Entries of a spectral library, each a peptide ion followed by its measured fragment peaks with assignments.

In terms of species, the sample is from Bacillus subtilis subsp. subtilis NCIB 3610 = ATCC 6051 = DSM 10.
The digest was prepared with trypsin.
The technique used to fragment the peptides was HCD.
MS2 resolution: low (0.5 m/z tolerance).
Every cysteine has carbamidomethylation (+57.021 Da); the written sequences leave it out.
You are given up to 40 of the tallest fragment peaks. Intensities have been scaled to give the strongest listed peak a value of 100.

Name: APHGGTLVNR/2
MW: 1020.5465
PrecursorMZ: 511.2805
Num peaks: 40
207.14 2
226.13 2
234.18 2
235.15 7
272.22 4
288.16 9 b3-H2O
289.17 3
303.19 3
306.13 7 b3
310.20 2
371.17 2 y3-NH3
388.19 2 y3
405.29 3
418.49 11
426.55 3
427.39 100 y8^2+
428.43 3
432.29 21
458.39 2
466.69 8 y9-H2O^2+
467.83 3
475.89 11 y9^2+
493.73 7
501.30 3 y4
502.59 11
561.24 4
602.26 3 y5
632.33 9
634.24 4 b7
659.26 13 y6
660.33 3 y6 13C
671.30 3
699.25 3 y7-NH3
716.32 62 y7
717.41 12 y7 13C
763.26 6
770.33 2
796.21 3
853.37 19 y8
854.36 6 y8 13C
ID confidence: secure

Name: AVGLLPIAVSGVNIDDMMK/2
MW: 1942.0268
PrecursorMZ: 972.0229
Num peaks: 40
201.15 16
211.11 24
227.06 14
228.13 59 b3
229.08 20
239.14 17
245.13 13
260.16 15 y2-H2O
270.17 14
282.17 32
284.18 40
296.15 15
298.06 14
313.18 84 a4
316.13 18
317.18 14
327.16 15
341.23 100 b4
355.23 71
369.18 18
381.18 30
383.16 16
385.25 19
409.16 30 y3
410.14 14
426.21 46 a5
454.14 33 b5
524.13 14 y4
551.23 15 b6
622.06 13
624.42 17
639.36 24 y5
745.77 14
786.30 17
866.23 21 y7
941.53 17
963.49 15
1022.52 39 y9
1109.40 51 y10
1110.38 17 y10 13C
ID confidence: secure